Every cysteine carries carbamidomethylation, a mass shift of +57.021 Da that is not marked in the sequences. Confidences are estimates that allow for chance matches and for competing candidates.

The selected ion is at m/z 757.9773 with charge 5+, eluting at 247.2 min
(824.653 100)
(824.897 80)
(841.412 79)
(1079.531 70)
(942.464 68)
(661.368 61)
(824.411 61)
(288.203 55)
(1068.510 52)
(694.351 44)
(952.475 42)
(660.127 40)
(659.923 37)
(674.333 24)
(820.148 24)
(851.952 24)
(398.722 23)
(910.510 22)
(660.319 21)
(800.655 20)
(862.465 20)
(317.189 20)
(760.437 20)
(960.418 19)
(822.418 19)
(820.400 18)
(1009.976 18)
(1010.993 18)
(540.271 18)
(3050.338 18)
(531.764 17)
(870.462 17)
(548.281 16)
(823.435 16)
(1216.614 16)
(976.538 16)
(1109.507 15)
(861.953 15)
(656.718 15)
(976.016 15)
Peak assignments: 288.203 -> y(2) +LR | 694.351 -> y(5) +YNE | 841.412 -> y(6) +F | 942.464 -> y(7) +T | 1079.531 -> y(8) +H | 540.271 -> y(8) 2+ | 822.418 -> y(12) 2+ | 952.475 -> y(14) 2+ +ME | 1009.976 -> y(15) 2+ +D | 531.764 -> y(8)-NH3 2+
Interpretation: TLKYPIEHGIVTNWDDMEKIWHHTFYNELR
Confidence: 90%
Runners-up: none found
Formula: C175H253N45O48S; Monoisotopic mass: 3784.8460 Da; Precursor error: +1.1 ppm; Share of listed intensity explained: 33%; Measured neutral mass: 3784.850 Da; Order taken from the database: T1-D15, M17-E18, K19-H22, Y26-E28, L29-R30

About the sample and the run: Species sampled: Homo sapiens. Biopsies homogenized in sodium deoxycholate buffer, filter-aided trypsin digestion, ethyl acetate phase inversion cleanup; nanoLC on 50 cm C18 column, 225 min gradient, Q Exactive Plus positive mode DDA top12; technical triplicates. Tandem mass spectra were obtained by HCD.